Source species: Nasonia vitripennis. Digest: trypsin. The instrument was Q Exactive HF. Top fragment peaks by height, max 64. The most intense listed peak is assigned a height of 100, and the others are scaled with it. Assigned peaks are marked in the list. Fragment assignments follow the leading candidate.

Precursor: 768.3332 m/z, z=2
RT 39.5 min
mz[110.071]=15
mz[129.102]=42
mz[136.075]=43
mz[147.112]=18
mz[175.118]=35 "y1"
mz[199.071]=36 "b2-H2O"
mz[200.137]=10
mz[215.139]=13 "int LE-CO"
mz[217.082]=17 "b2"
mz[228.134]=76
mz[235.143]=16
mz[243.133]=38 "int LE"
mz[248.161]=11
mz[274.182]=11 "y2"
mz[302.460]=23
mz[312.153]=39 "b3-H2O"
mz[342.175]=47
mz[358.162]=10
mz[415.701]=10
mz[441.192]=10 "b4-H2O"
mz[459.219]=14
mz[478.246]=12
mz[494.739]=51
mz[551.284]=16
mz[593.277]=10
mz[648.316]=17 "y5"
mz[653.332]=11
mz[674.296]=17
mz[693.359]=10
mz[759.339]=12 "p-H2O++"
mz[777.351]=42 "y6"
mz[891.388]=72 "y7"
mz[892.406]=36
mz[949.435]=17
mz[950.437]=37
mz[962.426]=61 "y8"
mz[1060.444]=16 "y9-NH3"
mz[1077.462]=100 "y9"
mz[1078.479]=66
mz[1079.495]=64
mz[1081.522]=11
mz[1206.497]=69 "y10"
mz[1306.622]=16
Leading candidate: ESLEDANENEMVR 0.99
Formula: C60H98N18O27S
Monoisotopic mass: 1534.6570 Da
Precursor error: -3.3 ppm
Species: Nasonia vitripennis
Neutral mass: 1534.652 Da
Order not shown by the fragments: E1-S2, N9-M11
Probably co-isolated: INNLEEQVDTETK [z=2] - y1 at 147.112, b2 at 228.134, y2 at 248.161, b3 at 342.175, y4 at 478.246, y5 at 593.277, y8 at 949.435, y9 at 1078.479